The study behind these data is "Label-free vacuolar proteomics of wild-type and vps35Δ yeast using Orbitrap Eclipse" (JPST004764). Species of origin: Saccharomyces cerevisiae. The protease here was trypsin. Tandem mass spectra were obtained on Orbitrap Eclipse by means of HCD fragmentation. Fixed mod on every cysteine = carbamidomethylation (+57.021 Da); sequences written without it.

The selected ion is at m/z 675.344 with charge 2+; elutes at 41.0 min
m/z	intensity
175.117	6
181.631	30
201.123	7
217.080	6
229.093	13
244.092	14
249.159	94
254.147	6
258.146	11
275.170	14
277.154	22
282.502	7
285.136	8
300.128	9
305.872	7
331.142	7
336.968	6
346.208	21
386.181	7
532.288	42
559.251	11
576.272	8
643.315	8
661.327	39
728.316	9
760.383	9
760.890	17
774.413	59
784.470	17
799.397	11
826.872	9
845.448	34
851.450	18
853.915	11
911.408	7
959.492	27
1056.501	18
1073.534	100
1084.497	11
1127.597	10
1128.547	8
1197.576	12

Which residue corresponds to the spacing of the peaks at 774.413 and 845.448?
Peak-to-peak difference 71.035; matches alanine (A), residue mass 71.037.

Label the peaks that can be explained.
275.17 y(2) +QK; 346.21 y(3) +A; 532.29 y(4) +W; 661.33 y(5) +E; 774.41 y(6) +L; 845.45 y(7) +A; 959.49 y(8) +N; 1073.53 y(9) +N; 277.15 b(2) +YL; 576.27 b(5) +NNA; 258.15 y(2)-NH3; 643.32 y(5)-H2O; 1056.50 y(9)-NH3; 559.25 b(5)-NH3; 249.16 a(2); 229.09 int NN; 300.13 int NNA; 386.18 int WAQ

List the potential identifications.
YLNNALEWAQK
Match probability: 0.99

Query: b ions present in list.
b2 and b5.

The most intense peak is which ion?
The ion y(9) gives the peak at m/z 1073.534; it corresponds to the last 9 residues (NNALEWAQK), charge 1+.

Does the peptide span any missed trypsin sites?
None present.